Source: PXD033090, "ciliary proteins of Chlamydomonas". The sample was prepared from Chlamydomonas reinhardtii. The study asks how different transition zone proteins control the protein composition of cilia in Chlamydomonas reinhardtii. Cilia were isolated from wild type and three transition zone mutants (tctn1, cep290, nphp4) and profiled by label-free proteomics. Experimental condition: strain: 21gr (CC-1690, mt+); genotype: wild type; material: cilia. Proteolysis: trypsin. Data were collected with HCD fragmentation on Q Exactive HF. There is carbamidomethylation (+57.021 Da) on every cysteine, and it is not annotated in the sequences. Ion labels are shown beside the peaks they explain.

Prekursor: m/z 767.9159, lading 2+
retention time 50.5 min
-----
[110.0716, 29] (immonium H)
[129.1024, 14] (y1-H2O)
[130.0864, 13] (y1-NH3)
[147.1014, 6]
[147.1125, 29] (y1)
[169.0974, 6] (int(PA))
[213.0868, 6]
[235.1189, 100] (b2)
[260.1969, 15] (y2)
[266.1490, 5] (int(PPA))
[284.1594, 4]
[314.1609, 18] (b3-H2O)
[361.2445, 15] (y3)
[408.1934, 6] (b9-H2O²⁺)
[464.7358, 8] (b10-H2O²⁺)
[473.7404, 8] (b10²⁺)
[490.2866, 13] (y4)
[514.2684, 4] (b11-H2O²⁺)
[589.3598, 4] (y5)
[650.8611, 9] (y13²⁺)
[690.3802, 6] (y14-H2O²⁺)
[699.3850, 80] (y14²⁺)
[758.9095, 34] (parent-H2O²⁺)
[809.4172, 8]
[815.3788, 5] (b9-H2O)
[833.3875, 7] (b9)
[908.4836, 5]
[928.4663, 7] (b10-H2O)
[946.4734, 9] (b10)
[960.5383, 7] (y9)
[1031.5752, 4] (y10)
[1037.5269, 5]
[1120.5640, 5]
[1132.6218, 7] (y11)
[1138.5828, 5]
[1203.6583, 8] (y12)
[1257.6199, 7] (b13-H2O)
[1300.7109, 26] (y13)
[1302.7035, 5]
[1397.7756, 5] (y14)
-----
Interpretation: HPPATAGSNLVETIK
Estimated probability: 99%
Close rivals: none
PTMs: none
Formula: C67H111N19O22
Order not fixed by the main ion series: G7-N9